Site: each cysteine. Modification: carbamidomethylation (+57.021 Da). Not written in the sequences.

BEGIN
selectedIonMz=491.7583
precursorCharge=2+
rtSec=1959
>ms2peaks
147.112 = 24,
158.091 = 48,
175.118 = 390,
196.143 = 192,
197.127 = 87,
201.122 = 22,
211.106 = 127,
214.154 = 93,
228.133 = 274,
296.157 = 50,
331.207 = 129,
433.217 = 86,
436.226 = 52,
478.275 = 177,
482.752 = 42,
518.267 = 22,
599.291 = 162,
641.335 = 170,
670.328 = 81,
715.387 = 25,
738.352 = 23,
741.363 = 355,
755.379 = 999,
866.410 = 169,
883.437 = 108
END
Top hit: VQNYFGVR (prob. 99%)
Error: -1.2 ppm; Intensity explained: 68%; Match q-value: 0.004; Measured neutral mass: 981.502 Da
Ions assigned: 175.118 = y1 | 331.207 = y3 | 478.275 = y4 | 641.335 = y5 | 755.379 = y6 | 883.437 = y7 | 228.133 = b2 | 158.091 = y1-17 | 738.352 = y6-17 | 866.410 = y7-17 | 211.106 = b2-17 | 482.752 = parent-18^2+

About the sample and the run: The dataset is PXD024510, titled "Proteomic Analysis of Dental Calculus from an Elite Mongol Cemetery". The sample: organism: Homo sapiens; material: dental calculus (archaeological); extract: SP3 protein extraction, trypsin digest. Proteins were cut into peptides with trypsin. Spectra from Q Exactive.